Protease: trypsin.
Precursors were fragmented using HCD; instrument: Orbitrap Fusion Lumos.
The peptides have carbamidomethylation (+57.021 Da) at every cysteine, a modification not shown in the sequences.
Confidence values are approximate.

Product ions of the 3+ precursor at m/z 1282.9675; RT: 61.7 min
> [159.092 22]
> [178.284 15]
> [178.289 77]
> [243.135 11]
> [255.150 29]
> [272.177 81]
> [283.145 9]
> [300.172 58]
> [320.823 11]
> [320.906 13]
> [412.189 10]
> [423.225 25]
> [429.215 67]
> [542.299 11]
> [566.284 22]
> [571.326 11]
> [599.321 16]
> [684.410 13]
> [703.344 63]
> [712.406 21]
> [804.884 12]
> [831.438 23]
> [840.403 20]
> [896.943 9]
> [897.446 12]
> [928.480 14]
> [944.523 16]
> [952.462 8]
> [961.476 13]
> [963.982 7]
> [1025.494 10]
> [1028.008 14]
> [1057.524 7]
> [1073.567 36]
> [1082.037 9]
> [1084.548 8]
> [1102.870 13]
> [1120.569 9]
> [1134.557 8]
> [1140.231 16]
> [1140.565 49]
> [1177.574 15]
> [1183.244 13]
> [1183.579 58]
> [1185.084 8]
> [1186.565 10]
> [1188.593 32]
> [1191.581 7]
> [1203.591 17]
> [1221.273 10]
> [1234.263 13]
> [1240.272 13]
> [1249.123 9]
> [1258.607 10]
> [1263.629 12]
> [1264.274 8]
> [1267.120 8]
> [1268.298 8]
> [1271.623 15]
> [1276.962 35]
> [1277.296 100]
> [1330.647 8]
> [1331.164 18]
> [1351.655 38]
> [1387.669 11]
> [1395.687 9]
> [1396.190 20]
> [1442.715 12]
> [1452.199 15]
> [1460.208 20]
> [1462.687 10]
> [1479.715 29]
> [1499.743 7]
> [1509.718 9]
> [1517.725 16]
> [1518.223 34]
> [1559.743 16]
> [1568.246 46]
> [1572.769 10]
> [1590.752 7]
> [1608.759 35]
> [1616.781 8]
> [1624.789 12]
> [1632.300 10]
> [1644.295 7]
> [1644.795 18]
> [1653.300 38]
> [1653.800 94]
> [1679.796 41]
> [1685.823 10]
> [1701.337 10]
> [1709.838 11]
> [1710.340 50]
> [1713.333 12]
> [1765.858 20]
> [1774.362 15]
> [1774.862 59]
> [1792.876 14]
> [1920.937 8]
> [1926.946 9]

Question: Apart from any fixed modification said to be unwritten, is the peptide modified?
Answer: Yes; methylation on E28.

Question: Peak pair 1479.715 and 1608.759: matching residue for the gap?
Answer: Subtraction gives 129.044, which matches the residue mass of glutamate (E) (129.043).

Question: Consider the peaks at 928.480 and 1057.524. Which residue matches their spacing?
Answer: Spacing 129.044 -> glutamate (E), residue mass 129.043.

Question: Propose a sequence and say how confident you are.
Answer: WLELGLTDEEKQNQLEQLAEQYDELKHE[+14.0157]FEK
Probability correct: 0.85
Other contenders: anything else 0.15

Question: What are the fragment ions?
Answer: 1277.296 precursor-17(3+) | 1653.800 y27(2+) isotope | 272.177 a2 | 429.215 b3 | 703.344 y5 | 1774.862 y14-18 | 300.172 b2 | 1140.565 y28(3+) isotope | 1568.246 y25(2+) | 1679.796 y13 | 1351.655 y10 | 1653.300 y27(2+) | 1073.567 y8 | 1276.962 precursor-18(3+) | 1608.759 y12 | 1518.223 y24(2+) isotope | 1188.593 y9 | 1479.715 y11 | 423.225 y3 | 831.438 y6 | 566.284 y4 | 159.092 W immonium | 712.406 b6 | 840.403 y13(2+) | 1765.858 y29-17(2+) | 1460.208 y23(2+) | 1396.190 y22(2+) isotope | 1644.795 y27-17(2+) | 1331.164 y21(2+) | 1140.231 y28(3+) | 599.321 b5 | 1517.725 y24(2+) | 944.523 y7 | 1559.743 y25-17(2+) | 1774.362 y29(2+) | 1452.199 b24(2+) | 928.480 b8 | 1792.876 y14 | 1028.008 b17(2+) | 1183.244 y29(3+) | 684.410 a6 | 1624.789 y26(2+) | 804.884 y12(2+) | 1442.715 b12 | 897.446 y14(2+) isotope | 571.326 a5 | 542.299 b4 | 1387.669 b23(2+) | 1709.838 y28(2+) | 243.135 internal LE | 1462.687 y11-17 | 1632.300 b27-18(2+) | 1186.565 b10 | 1025.494 y16(2+) | 1258.607 y20-17(2+) | 1572.769 b26(2+) | 1701.337 y28-17(2+) | 1926.946 b16 | 1395.687 y22(2+) | 896.943 y14(2+) | 1082.037 y17(2+) | 1267.120 y20(2+) | 1084.548 b18(2+) | 1920.937 y15 | 952.462 y15-17(2+) | 1590.752 y12-18 | 963.982 b16(2+) | 1057.524 b9 | 1644.295 y27-18(2+)